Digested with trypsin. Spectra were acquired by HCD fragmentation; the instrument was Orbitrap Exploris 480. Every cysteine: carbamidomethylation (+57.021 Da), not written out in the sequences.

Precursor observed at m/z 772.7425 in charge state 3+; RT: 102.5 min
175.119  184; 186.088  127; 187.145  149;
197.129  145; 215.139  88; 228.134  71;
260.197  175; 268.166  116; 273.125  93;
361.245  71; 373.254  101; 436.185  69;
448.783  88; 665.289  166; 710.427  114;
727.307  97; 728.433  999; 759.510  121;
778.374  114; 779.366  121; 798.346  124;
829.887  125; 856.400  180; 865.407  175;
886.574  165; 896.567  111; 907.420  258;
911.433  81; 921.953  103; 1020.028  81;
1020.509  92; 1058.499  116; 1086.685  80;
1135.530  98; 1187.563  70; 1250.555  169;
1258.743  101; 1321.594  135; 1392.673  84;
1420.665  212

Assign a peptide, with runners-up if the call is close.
{"RYTEDLELDDAVHTAILTLK": "99%"}

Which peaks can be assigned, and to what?
187.145 -> int. LT-CO; 197.129 -> int. LT-H2O; 215.139 -> int. LT; 260.197 -> y2; 361.245 -> y3; 448.783 -> y8++; 665.289 -> b5; 778.374 -> b6; 779.366 -> b13++; 829.887 -> b14++; 856.400 -> b15-H2O++; 865.407 -> b15++; 896.567 -> y8; 907.420 -> b7; 921.953 -> b16++; 1020.509 -> b8; 1135.530 -> b9; 1250.555 -> b10; 1321.594 -> b11; 1392.673 -> a12; 1420.665 -> b12

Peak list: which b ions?
b5, b6, b7, b8, b9, b10, b11, b12, b13, b14, b15 and b16.

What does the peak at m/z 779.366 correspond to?
The signal at m/z 779.366 is annotated b13++: the first 13 residues (RYTEDLELDDAVH), charge 2+.

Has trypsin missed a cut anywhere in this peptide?
Yes: after R1 (1 in all).